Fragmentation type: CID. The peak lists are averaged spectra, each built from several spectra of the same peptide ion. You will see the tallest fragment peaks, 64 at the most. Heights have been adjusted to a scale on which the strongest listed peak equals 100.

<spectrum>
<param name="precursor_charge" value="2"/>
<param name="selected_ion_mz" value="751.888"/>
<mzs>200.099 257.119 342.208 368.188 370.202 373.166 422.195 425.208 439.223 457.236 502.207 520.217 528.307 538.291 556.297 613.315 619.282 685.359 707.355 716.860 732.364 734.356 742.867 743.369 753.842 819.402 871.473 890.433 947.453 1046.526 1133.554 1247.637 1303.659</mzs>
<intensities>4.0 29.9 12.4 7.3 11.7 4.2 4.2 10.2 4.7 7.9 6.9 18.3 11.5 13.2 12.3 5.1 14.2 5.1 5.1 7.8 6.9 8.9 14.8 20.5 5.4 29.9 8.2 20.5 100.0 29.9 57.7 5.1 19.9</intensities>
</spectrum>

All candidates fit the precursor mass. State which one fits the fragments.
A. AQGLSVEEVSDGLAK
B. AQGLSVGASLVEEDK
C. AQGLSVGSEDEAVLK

The peptide is AQGLSVGASLVEEDK (B).

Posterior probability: 0.99
Identified fragments: {"200.10": "b2", "257.12": "b3", "342.21": "a4", "370.20": "b4", "373.17": "y3-H2O", "439.22": "b5-H2O", "457.24": "b5", "502.21": "y4-H2O", "520.22": "y4", "528.31": "a6", "538.29": "b6-H2O", "556.30": "b6", "613.32": "b7", "619.28": "y5", "707.36": "y14-H2O^2", "732.36": "y6", "742.87": "precursor-H2O^2", "743.37": "precursor-NH3^2", "819.40": "y7", "890.43": "y8", "947.45": "y9", "1046.53": "y10", "1133.55": "y11", "1303.66": "y13"}